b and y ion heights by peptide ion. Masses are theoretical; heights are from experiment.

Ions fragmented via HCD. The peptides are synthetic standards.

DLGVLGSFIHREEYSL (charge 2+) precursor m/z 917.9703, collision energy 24
132.102, 1 (y1) / 219.134, 3 (y2) / 229.118, 5 (b2) / 286.140, 32 (b3) / 382.197, 4 (y3) / 385.208, 39 (b4)
498.292, 14 (b5) / 511.240, 2 (y4) / 555.314, 6 (b6) / 640.282, 2 (y5) / 642.346, 5 (b7) / 662.854, 6 (b12++)
669.328, 15 (y11++) / 725.870, 37 (y12++) / 727.375, 54 (b13++) / 775.404, 8 (y13++) / 789.414, 6 (b8) / 796.384, 26 (y6)
803.915, 37 (y14++) / 808.907, 100 (b14++) / 852.423, 62 (b15++) / 860.457, 36 (y15++) / 902.498, 10 (b9) / 933.442, 30 (y7)
1039.557, 11 (b10) / 1046.526, 13 (y8) / 1193.595, 9 (y9) / 1195.658, 5 (b11) / 1280.627, 7 (y10) / 1324.701, 2 (b12)
1337.648, 28 (y11) / 1450.733, 13 (y12)

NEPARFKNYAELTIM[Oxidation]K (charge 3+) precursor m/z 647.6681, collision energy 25
147.113, 3 (y1) / 244.093, 26 (b2) / 294.148, 5 (y2) / 479.249, 5 (b8++) / 508.280, 4 (y4) / 560.780, 5 (b9++)
596.299, 5 (b10++) / 621.364, 7 (y5) / 660.820, 3 (b11++) / 717.362, 3 (b12++) / 750.407, 10 (y6) / 767.886, 3 (b13++)
800.929, 2 (y13++) / 821.444, 10 (y7) / 824.428, 2 (b14++) / 843.447, 6 (b7) / 849.456, 100 (y14++) / 897.946, 3 (b15++)
984.507, 4 (y8) / 1098.550, 2 (y9)

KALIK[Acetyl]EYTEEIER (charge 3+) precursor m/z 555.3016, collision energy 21
175.119, 12 (y1) / 200.139, 6 (b2) / 298.710, 21 (b5++) / 304.162, 17 (y2) / 313.223, 6 (b3) / 338.169, 9 (y5++)
363.231, 19 (b6++) / 388.693, 36 (y6++) / 417.246, 35 (y3) / 426.307, 35 (b4) / 444.763, 22 (b7++) / 470.225, 22 (y7++)
495.287, 53 (b8++) / 534.746, 6 (y8++) / 546.288, 79 (y4) / 559.808, 13 (b9++) / 596.413, 22 (b5) / 619.799, 32 (y9++)
624.330, 21 (b10++) / 675.331, 100 (y5) / 676.341, 17 (y10++) / 680.872, 2 (b11++) / 725.456, 71 (b6) / 745.393, 2 (b12++)
776.378, 84 (y6) / 888.519, 46 (b7) / 939.442, 26 (y7) / 989.567, 19 (b8) / 1068.484, 17 (y8) / 1118.609, 8 (b9)
1247.652, 6 (b10)

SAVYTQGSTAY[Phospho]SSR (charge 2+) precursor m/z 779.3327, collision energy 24
159.076, 8 (b2) / 175.119, 2 (y1) / 258.145, 49 (b3) / 262.151, 3 (y2) / 349.183, 11 (y3) / 421.208, 24 (b4)
518.708, 8 (y9++) / 522.256, 19 (b5) / 569.232, 21 (y10++) / 592.213, 16 (y4) / 650.314, 14 (b6) / 650.764, 72 (y11++)
663.250, 15 (y5) / 700.298, 31 (y12++) / 707.336, 9 (b7) / 764.297, 23 (y6) / 794.368, 4 (b8) / 851.329, 26 (y7)
895.416, 2 (b9) / 908.351, 100 (y8) / 966.453, 2 (b10) / 1036.410, 17 (y9) / 1137.457, 76 (y10) / 1209.482, 4 (b11)
1300.521, 31 (y11) / 1399.589, 2 (y12)

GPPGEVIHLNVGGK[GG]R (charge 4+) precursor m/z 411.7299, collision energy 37
155.081, 69 (b2) / 175.119, 31 (y1) / 209.132, 4 (y2++) / 417.257, 14 (y2) / 474.278, 42 (y3) / 497.279, 4 (y13+++)
497.781, 27 (y8++) / 531.300, 77 (y4) / 630.368, 47 (y5) / 650.351, 4 (b7) / 668.378, 7 (y11++) / 696.889, 8 (y12++)
744.411, 100 (y6) / 745.415, 34 (y13++) / 857.495, 72 (y7) / 994.554, 48 (y8) / 1107.638, 9 (y9)

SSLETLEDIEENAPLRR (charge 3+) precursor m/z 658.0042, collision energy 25
175.071, 10 (b2) / 175.119, 2 (y1) / 288.155, 6 (b3) / 417.198, 8 (b4) / 428.243, 2 (y7++) / 492.765, 2 (y8++)
518.246, 3 (b5) / 549.307, 7 (y9++) / 606.820, 10 (y10++) / 631.330, 2 (b6) / 671.341, 32 (y11++) / 727.884, 37 (y12++)
778.407, 100 (y13++) / 842.929, 85 (y14++) / 899.471, 35 (y15++) / 942.987, 3 (y16++)